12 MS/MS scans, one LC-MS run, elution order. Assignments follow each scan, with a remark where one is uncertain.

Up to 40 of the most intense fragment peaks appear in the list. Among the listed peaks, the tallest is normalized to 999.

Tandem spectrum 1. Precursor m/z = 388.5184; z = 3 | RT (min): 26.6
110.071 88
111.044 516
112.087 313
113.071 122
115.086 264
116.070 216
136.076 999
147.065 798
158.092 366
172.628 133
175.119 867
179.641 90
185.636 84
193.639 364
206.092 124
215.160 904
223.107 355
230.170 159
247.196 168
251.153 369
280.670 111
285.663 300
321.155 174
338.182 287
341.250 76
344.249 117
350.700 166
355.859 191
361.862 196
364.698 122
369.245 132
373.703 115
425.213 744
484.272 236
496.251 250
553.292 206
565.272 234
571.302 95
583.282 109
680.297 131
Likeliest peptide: [+229.1629]-RDS[+79.9663]ASYR (0.98)
Intensity explained: 54%
Fragment matches: 136.076 Y immonium, 175.119 y1, 425.213 y3, 251.153 b2 2+, 158.092 y1-NH3, 193.639 b1 2+, 112.087 R-NH3 immonium, 285.663 b3-H3PO4 2+, 338.182 y2, 496.251 y4, 484.272 b2-NH3, 565.272 y5-H3PO4, 355.859 parent-H3PO4 3+, 321.155 y2-NH3, 230.170 whole tag, 680.297 y6-H3PO4, 364.698 b5-H3PO4 2+

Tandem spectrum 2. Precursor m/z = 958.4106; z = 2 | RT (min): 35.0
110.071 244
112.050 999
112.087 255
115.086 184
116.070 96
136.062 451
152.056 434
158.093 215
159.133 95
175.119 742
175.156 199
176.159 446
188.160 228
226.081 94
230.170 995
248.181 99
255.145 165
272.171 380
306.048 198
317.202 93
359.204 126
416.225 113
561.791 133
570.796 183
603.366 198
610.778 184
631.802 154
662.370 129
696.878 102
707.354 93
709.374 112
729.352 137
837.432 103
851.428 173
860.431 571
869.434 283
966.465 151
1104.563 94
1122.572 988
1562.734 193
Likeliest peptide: [+42.0106]-S[+79.9663]SES[+79.9663]K[+229.1629]EQHNVSPR (0.60); [+42.0106]-SS[+79.9663]ES[+79.9663]K[+229.1629]EQHNVSPR (0.35)
Fragment matches for the leading candidate: 230.170 whole tag, 175.119 y1, 272.171 y2, 112.087 R-NH3 immonium, 110.071 H immonium, 158.093 y1-NH3, 255.145 y2-NH3, 662.370 y9 2+, 359.204 y3, 709.374 y6, 837.432 y7, 696.878 y10-H3PO4 2+

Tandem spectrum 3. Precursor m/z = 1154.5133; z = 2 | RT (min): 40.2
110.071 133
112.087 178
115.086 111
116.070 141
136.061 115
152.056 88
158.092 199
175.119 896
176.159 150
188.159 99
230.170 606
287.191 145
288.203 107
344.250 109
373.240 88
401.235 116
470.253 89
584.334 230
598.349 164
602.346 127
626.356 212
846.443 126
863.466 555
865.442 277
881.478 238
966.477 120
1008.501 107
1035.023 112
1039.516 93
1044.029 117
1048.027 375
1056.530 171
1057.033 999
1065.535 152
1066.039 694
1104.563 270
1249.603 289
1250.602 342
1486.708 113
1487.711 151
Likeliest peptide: [+229.1629]-GNS[+79.9663]RPGTPS[+79.9663]AEGGSTSSTLR (0.40); [+229.1629]-GNS[+79.9663]RPGT[+79.9663]PSAEGGSTSSTLR (0.40)
Fragment matches for the leading candidate: 175.119 y1, 230.170 whole tag, 865.442 y9, 881.478 b7-H3PO4, 626.356 b4-H3PO4, 158.092 y1-NH3, 112.087 R-NH3 immonium, 1487.711 y16-H3PO4 13C, 287.191 b1, 401.235 b2, 1486.708 y16-H3PO4, 288.203 y2, 470.253 b3-H3PO4, 373.240 a2

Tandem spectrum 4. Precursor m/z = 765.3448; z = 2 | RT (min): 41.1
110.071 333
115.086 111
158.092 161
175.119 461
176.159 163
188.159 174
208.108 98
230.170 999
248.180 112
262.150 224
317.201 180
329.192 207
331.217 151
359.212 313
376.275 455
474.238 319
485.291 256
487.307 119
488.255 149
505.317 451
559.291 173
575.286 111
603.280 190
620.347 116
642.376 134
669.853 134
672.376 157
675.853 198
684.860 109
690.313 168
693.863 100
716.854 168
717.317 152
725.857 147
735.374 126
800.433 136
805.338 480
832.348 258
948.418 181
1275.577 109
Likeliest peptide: [+229.1629]-EEALQM[+15.9949]SS[+79.9663]PGR (0.80); [+229.1629]-EEALQM[+15.9949]S[+79.9663]SPGR (0.20)
Fragment matches for the leading candidate: 230.170 whole tag, 175.119 y1, 359.212 b1, 329.192 y3, 559.291 b3, 158.092 y1-NH3, 672.376 b4, 331.217 a1, 488.255 b2, 800.433 b5

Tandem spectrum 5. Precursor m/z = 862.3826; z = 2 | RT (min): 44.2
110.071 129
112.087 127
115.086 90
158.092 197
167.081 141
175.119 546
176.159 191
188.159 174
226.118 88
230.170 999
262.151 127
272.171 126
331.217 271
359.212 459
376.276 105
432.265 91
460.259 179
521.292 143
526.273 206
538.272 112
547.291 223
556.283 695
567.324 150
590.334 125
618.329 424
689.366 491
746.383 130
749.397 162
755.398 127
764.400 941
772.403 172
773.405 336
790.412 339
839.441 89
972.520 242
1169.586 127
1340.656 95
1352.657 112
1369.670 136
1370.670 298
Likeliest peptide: [+229.1629]-ETSAATLS[+79.9663]PGAS[+79.9663]SR (0.80); [+229.1629]-ETSAATLS[+79.9663]PGASS[+79.9663]R (0.20)
Fragment matches for the leading candidate: 230.170 whole tag, 556.283 y6-H3PO4, 175.119 y1, 689.366 b5, 359.212 b1, 618.329 b4, 790.412 b6, 331.217 a1, 972.520 b8-H3PO4, 547.291 b3, 158.092 y1-NH3, 460.259 b2, 772.403 b6-H2O, 112.087 R-NH3 immonium, 262.151 y2, 590.334 a4, 432.265 a2, 226.118 int. PGA

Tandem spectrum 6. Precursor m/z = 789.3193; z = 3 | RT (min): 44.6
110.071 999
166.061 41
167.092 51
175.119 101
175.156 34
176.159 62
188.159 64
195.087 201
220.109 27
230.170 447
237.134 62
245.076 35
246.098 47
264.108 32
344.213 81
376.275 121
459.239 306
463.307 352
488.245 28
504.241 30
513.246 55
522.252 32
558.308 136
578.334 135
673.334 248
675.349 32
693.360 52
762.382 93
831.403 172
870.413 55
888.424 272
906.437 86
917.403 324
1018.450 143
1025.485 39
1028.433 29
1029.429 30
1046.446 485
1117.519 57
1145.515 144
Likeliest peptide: [+229.1629]-NDVDDEEVHGS[+79.9663]S[+79.9663]DDSK[+229.1629] (0.99)
Intensity explained: 79%
Fragment matches: 110.071 H immonium, 1046.446 b7, 230.170 whole tag, 463.307 y2, 917.403 b6, 459.239 b2, 673.334 b4, 195.087 int. HG, 1145.515 b8, 1018.450 a7, 558.308 b3, 578.334 y3, 376.275 y1, 762.382 y5-H3PO4, 344.213 b1, 237.134 int. VH, 1117.519 a8, 693.360 y4, 167.092 int. HG-CO, 245.076 int. DE, 675.349 y4-H2O, 1029.429 b7-H2O 13C, 1028.433 b7-H2O

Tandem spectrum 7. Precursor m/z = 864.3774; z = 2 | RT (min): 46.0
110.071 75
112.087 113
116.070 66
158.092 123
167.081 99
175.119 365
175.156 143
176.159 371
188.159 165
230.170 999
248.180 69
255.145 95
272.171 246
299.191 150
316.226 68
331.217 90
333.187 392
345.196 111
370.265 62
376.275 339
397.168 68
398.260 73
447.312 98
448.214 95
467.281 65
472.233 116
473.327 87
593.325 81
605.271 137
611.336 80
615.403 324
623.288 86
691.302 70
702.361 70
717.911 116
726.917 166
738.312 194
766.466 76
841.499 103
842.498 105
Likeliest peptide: [+229.1629]-TAS[+79.9663]GSSVTS[+79.9663]LDGTR (0.20); [+229.1629]-TAS[+79.9663]GSSVT[+79.9663]SLDGTR (0.20); [+229.1629]-TASGS[+79.9663]SVTS[+79.9663]LDGTR (0.10); [+229.1629]-TASGS[+79.9663]SVT[+79.9663]SLDGTR (0.10)
Fragment matches for the leading candidate: 230.170 whole tag, 333.187 y3, 175.119 y1, 158.092 y1-NH3, 112.087 R-NH3 immonium, 448.214 y4, 331.217 b1, 702.361 b6-H3PO4

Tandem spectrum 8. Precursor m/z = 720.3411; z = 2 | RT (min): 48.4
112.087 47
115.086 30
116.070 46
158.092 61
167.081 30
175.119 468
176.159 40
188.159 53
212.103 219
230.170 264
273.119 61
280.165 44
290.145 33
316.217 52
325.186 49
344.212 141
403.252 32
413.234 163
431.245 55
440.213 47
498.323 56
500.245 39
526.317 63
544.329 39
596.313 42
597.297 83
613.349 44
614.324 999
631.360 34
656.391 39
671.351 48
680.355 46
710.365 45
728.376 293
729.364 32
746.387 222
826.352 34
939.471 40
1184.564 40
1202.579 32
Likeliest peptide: [+229.1629]-NSLS[+79.9663]DPNIDR (0.95)
Intensity explained: 81%
Fragment matches: 614.324 y5, 175.119 y1, 728.376 b5-H3PO4, 230.170 whole tag, 212.103 int. PN, 413.234 b2-H2O, 344.212 b1, 597.297 y5-NH3, 526.317 b3-H2O, 273.119 y2-NH3, 158.092 y1-NH3, 431.245 b2, 316.217 a1, 325.186 int. PNI, 671.351 parent-H3PO4 2+, 440.213 int. DPNI, 112.087 R-NH3 immonium, 613.349 b4-H3PO4, 596.313 y5-H2O, 939.471 b7-H3PO4, 544.329 b3, 500.245 y4-NH3, 826.352 b5, 290.145 y2, 403.252 a2

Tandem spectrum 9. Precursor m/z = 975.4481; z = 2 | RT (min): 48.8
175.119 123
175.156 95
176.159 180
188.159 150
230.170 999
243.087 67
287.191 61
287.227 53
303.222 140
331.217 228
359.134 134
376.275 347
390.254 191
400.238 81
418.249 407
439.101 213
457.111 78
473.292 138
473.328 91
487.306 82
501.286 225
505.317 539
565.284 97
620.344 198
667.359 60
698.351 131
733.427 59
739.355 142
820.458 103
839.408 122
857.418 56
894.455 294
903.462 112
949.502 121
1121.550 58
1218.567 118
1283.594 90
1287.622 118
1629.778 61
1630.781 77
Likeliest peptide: [+229.1629]-TSM[+15.9949]PS[+79.9663]GDESIDEK[+229.1629] (0.99)
Intensity explained: 60%
Fragment matches: 230.170 whole tag, 505.317 y2, 418.249 b2, 376.275 y1, 331.217 b1, 501.286 b3-CH4SO, 620.344 y3, 390.254 a2, 303.222 a1, 949.502 y6, 1287.622 y10-H3PO4, 820.458 y5, 565.284 b3, 487.306 y2-H2O, 400.238 b2-H2O, 733.427 y4, 1121.550 y8

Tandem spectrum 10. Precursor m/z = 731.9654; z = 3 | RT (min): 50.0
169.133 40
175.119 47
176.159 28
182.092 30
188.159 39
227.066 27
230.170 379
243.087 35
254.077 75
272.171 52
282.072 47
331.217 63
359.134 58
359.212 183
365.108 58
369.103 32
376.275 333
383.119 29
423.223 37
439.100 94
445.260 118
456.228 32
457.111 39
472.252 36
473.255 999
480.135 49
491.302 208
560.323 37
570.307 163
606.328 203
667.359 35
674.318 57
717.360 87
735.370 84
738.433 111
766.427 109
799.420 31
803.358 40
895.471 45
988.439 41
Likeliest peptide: [+229.1629]-ENPPVEDS[+79.9663]S[+79.9663]DEDDK[+229.1629] (0.99)
Intensity explained: 76%
Fragment matches: 473.255 b2, 230.170 whole tag, 376.275 y1, 491.302 y2, 606.328 y3, 359.212 b1, 570.307 b3, 445.260 a2, 738.433 a5, 766.427 b5, 717.360 y4-H2O, 735.370 y4, 331.217 a1, 895.471 b6, 423.223 int. PPVE, 667.359 b4, 456.228 b2-NH3

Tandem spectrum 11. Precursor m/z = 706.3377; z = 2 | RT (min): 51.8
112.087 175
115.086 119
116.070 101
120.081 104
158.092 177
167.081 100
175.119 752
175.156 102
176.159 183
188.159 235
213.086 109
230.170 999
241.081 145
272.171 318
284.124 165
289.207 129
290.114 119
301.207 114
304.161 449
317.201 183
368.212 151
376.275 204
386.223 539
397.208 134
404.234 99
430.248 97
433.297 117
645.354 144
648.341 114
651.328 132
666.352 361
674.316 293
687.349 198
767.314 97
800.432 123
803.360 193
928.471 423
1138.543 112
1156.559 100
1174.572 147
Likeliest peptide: [+229.1629]-SS[+79.9663]PGEIVEER (0.99)
Intensity explained: 51%
Fragment matches: 230.170 whole tag, 175.119 y1, 386.223 b2-H3PO4, 304.161 y2, 928.471 y8, 317.201 b1, 158.092 y1-NH3, 112.087 R-NH3 immonium, 284.124 int. PGE, 645.354 y5, 397.208 int. PGEI, 289.207 a1, 767.314 b5

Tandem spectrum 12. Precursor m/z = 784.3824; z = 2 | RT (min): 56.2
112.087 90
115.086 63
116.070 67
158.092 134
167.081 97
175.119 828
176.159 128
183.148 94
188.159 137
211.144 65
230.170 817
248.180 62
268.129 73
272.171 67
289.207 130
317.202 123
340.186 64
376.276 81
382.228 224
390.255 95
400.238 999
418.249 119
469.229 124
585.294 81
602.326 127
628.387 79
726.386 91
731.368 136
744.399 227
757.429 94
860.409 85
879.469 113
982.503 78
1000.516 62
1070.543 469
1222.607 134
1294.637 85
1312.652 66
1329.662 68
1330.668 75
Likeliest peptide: [+229.1629]-ST[+79.9663]PLEENVVDR (0.99)
Intensity explained: 66%
Fragment matches: 400.238 b2-H3PO4, 175.119 y1, 230.170 whole tag, 1070.543 y9, 731.368 y6, 158.092 y1-NH3, 289.207 a1, 602.326 y5, 469.229 int. PLEE, 317.202 b1, 183.148 int. PL-CO, 112.087 R-NH3 immonium, 860.409 y7, 585.294 y5-NH3, 982.503 b7-H3PO4, 211.144 int. PL, 340.186 int. PLE

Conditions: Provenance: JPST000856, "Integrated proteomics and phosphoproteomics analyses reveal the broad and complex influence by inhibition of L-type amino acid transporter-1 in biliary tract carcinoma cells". Species of origin: Homo sapiens. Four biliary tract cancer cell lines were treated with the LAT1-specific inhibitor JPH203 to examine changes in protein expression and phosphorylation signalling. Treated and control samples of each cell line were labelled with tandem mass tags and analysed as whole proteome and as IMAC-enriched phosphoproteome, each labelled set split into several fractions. Proteolytic enzyme: trypsin. Instrument: Q Exactive.